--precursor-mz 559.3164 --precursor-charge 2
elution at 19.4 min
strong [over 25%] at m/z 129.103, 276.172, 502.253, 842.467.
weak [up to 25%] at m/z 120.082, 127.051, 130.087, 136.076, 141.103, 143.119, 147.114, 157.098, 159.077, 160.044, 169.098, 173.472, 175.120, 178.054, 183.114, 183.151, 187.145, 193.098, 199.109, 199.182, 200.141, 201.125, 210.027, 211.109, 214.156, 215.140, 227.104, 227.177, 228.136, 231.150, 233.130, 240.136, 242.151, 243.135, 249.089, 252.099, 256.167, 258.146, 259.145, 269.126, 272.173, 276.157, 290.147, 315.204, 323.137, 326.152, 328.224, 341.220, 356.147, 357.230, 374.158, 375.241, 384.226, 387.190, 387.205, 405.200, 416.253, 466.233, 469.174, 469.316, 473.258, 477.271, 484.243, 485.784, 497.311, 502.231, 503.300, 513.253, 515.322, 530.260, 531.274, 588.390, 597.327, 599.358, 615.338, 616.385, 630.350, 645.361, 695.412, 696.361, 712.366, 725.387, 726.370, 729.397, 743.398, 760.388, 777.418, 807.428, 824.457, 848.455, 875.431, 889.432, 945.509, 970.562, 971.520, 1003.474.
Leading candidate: FKVQIPEEK
Reliability: firm
Other possibilities: none in contention
PTMs: none; Theoretical neutral mass: 1116.6179 Da; Precursor mass error: +0.3 ppm; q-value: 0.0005; Measured neutral mass: 1116.618 Da; Order not fixed by the main ion series: none
Fragment assignments:
y4 502.253
y1-H2O 129.103
b2 276.172
y5 615.338
y2 276.157
y6 743.398
y8^2 485.784
b3 375.241
y2-H2O 258.146
internal VQ 228.136
imm F 120.082
internal PEE 356.147
y6-NH3 726.370
y1 147.114
b5 616.385
y4-H2O 484.243
y6-H2O 725.387
internal PE 227.104
b3-H2O 357.230
internal VQI 341.220
y1-NH3 130.087
b4 503.300
b2-NH3 259.145
y3-H2O 387.190
internal VQ-CO 200.141
internal KVQI 469.316
b5-NH3 599.358
y8-NH3^2 477.271
a5 588.390
y8 970.562
y5-H2O 597.327
y3 405.200
b8 971.520
internal QI 242.151
internal PE-CO 199.109
internal QI-CO 214.156

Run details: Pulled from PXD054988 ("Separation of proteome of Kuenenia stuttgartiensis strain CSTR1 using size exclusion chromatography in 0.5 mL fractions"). Species of origin: Candidatus Kuenenia stuttgartensis. Sample details: run type: fraction series; strain: CSTR1; material: cell extract; extract: size exclusion fraction F17 (0.5 mL); fraction: F17. The peptides result from digestion with trypsin. Note that the data were acquired on Orbitrap Fusion with HCD fragmentation.